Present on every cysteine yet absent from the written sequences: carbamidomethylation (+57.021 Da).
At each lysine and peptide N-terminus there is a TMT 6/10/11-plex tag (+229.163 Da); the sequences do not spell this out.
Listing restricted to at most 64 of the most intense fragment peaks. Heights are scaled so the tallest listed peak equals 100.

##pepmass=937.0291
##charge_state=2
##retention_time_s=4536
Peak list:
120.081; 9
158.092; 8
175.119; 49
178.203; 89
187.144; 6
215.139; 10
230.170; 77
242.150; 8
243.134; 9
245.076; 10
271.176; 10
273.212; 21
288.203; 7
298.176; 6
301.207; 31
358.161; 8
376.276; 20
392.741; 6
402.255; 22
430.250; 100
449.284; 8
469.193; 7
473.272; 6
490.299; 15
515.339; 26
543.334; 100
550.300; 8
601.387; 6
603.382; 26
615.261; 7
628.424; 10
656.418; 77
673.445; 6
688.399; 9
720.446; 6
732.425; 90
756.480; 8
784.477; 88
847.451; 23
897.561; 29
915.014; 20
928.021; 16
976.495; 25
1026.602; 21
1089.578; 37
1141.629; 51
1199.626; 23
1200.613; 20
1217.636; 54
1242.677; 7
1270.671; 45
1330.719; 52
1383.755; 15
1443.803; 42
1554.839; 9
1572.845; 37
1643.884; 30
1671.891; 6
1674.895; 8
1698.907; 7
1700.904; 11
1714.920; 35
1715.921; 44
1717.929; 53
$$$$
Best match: AELIQLEDEITTLR
Certainty: confident
Next best: none found
Modified residues: only the fixed ones
Chemical formula: C79[13C]4H142N19[15N]O28
Calculated monoisotopic mass: 1872.0407 Da
Error: +1.6 ppm
Cleavages seen: 12 of 13
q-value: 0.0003
Measured neutral mass: 1872.044 Da
Explained peaks:
b2 430.250
b3 543.334
y6 732.425
b5 784.477
b4 656.418
intact tag 230.170
y10 1217.636
y11 1330.719
b8 1141.629
y1 175.119
b9 1270.671
y12 1443.803
y9 1089.578
y13 1572.845
b1 301.207
b6 897.561
y5 603.382
a3 515.339
y8 976.495
y7 847.451
y10-H2O 1199.626
a2 402.255
b7 1026.602
a1 273.212
y10-NH3 1200.613
precursor-H2O++ 928.021
b10 1383.755
y4 490.299
int(IT) 215.139
y2-NH3 271.176
a4 628.424
int(ED) 245.076
y13-H2O 1554.839
int(EL) 243.134
y1-NH3 158.092
int(IQ) 242.150
a5 756.480
int(LED) 358.161
y2 288.203
a9 1242.677
int(IT-CO) 187.144
y4-NH3 473.272

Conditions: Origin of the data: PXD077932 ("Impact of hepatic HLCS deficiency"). The sample originates from Mus musculus. Conditions of this sample: run type: fraction series; material: liver; genotype: Hlcs floxed; time: 24 h fasted; tmt mix: eGFP-injected control and iCre-injected Hlcs liver knockout; fraction: 15. Protein cleavage by trypsin. Note that the data were acquired on Orbitrap Fusion Lumos with HCD fragmentation.